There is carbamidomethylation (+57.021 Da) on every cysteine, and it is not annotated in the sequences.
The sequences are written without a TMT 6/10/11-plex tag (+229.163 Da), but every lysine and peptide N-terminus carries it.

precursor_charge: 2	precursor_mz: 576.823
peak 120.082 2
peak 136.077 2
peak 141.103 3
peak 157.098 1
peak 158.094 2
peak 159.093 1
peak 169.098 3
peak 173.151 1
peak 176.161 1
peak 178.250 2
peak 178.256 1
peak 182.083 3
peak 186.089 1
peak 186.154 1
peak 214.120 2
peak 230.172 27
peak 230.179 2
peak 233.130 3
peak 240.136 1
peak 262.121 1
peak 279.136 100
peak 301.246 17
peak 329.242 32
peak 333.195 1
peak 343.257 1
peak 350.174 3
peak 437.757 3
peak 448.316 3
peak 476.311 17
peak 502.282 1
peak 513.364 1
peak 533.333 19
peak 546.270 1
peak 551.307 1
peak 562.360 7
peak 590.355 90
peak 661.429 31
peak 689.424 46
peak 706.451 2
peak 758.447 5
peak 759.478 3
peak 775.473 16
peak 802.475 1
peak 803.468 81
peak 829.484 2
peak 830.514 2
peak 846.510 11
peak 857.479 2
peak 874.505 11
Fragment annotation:
  120.082 F immonium
  136.077 Y immonium
  141.103 internal AP-CO
  157.098 internal GV
  158.094 internal NA-CO
  169.098 internal AP
  182.083 y1
  186.089 internal NA
  214.120 internal VN
  230.172 cleaved tag
  262.121 internal FGG
  279.136 y2
  301.246 a1
  329.242 b1
  350.174 y3
  448.316 a2
  476.311 b2
  533.333 b3
  562.360 a4
  590.355 b4
  661.429 a5
  689.424 b5
  775.473 a6
  803.468 b6
  846.510 a7
  857.479 b7-NH3
  874.505 b7
Likeliest peptide: VFGGVNAPY
ID confidence: 0.99
Close rivals: none close
Elemental formula: C52[13C]4H82N11[15N]O14 | Theoretical neutral mass: 1151.6178 Da | Matched intensity: 93% | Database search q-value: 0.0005 | Source protein: LL-diaminopimelate aminotransferase (dapL, Q18T09) | Taxon: Desulfitobacterium hafniense | Observed mass: 1151.631 Da | Peptide ends: one end was not made by the enzyme

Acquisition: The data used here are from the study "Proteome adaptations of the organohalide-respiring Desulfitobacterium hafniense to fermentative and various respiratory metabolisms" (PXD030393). Sample from Desulfitobacterium hafniense DCB-2. Sample conditions: strain: DCB-2; material: cells; extract: OFF-Gel peptide fraction; fraction: 06. For digestion, trypsin was used. MS instrument: Orbitrap Fusion Lumos | fragmentation: HCD.